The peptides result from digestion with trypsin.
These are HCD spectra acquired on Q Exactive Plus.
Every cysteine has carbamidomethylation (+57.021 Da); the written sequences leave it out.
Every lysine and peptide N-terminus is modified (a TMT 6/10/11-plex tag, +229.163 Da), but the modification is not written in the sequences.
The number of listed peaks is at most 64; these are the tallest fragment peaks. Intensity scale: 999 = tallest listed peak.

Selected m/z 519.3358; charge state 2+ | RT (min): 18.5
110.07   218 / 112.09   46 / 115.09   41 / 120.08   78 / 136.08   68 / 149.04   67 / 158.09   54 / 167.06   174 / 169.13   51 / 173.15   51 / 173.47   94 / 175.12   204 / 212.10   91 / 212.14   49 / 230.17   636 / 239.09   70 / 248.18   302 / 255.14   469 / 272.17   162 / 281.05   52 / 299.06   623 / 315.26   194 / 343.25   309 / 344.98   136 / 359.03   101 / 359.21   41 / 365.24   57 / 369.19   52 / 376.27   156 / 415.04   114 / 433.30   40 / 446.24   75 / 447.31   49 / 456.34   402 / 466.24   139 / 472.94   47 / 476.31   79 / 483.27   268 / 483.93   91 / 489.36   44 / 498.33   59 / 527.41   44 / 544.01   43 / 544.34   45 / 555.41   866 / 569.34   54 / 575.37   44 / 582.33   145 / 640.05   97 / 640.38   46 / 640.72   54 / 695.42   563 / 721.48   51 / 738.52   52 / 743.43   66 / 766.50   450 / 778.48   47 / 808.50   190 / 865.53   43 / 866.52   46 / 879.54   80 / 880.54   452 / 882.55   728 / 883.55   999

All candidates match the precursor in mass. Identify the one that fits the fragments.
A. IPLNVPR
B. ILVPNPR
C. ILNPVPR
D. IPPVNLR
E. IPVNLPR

B, sequence ILVPNPR. The matched b and y ions number 5 for A, 9 for B, 7 for C, 3 for D and 5 for E.

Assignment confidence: 98%
Explained peaks: 555.41 -> b3, 230.17 -> tag ion, 695.42 -> y6, 255.14 -> y2-NH3, 766.50 -> b5, 456.34 -> b2, 343.25 -> b1, 483.27 -> y4, 175.12 -> y1, 315.26 -> a1, 272.17 -> y2, 582.33 -> y5, 466.24 -> y4-NH3, 158.09 -> y1-NH3, 369.19 -> y3-NH3, 112.09 -> R-NH3 immonium, 527.41 -> a3